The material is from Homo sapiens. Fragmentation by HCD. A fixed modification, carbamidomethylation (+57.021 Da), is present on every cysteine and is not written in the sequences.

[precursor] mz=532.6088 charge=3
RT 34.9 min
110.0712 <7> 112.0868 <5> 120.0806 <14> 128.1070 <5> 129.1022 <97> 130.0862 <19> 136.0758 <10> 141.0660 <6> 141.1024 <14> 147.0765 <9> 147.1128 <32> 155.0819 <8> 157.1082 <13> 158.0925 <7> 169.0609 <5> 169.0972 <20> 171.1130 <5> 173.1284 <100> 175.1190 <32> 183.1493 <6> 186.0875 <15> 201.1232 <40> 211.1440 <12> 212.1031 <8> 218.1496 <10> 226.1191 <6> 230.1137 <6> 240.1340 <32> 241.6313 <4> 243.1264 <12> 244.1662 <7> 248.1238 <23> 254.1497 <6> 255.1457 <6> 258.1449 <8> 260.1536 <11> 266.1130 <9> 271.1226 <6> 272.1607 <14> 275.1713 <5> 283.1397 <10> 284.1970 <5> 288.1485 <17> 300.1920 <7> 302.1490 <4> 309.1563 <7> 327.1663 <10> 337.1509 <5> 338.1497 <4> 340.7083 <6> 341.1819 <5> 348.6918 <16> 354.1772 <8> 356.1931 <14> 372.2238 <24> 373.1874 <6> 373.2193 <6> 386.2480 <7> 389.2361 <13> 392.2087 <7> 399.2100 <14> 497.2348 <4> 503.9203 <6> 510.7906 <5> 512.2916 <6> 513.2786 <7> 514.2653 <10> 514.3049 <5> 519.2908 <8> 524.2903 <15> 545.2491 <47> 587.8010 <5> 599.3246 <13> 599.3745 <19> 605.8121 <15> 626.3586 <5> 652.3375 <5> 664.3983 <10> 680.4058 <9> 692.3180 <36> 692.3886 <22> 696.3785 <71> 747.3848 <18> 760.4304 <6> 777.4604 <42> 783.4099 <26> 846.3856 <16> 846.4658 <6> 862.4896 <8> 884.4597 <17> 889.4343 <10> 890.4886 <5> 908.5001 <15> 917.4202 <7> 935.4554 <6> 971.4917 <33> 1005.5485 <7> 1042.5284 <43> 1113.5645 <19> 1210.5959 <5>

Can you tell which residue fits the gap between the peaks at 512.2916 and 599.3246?
The step is 87.0330; serine (S) has residue mass 87.0320 and matches it.

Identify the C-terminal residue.
Arginine, i.e. R.

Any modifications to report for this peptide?
No modifications to list.

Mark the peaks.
[(175.1190, "y(1) +R"), (399.2100, "y(3) +SH"), (512.2916, "y(4) +L"), (599.3246, "y(5) +S"), (696.3785, "y(6) +P"), (348.6918, "y(6)++"), (783.4099, "y(7) +S"), (392.2087, "y(7)++"), (884.4597, "y(8) +T"), (971.4917, "y(9) +S"), (1042.5284, "y(10) +A"), (1113.5645, "y(11) +A"), (605.8121, "y(12)++ +P"), (201.1232, "b(2) +SI"), (272.1607, "b(3) +A"), (157.1082, "y(1)-H2O"), (158.0925, "y(1)-NH3"), (254.1497, "b(3)-H2O"), (173.1284, "a(2)"), (244.1662, "a(3)"), (212.1031, "internal-AAS-H2O"), (230.1137, "internal-AAS"), (240.1340, "internal-PAA"), (283.1397, "internal-ANP"), (327.1663, "internal-PAAS"), (354.1772, "internal-ANPA"), (110.0712, "H immonium"), (112.0868, "R-NH3 immonium")]

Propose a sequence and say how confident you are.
{"SIANPAASTSPSLSHR": "confident"}

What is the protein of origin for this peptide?
Microtubule-associated protein 1B (MAP1B, P46821), residues 16 to 31.

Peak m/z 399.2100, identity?
m/z 399.2100 is identified as y(3), representing the last 3 residues (SHR), charge 1+.

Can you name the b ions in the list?
b2 and b3.

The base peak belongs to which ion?
It is a(2) at m/z 173.1284: the first 2 residues (SI), charge 1+, minus CO.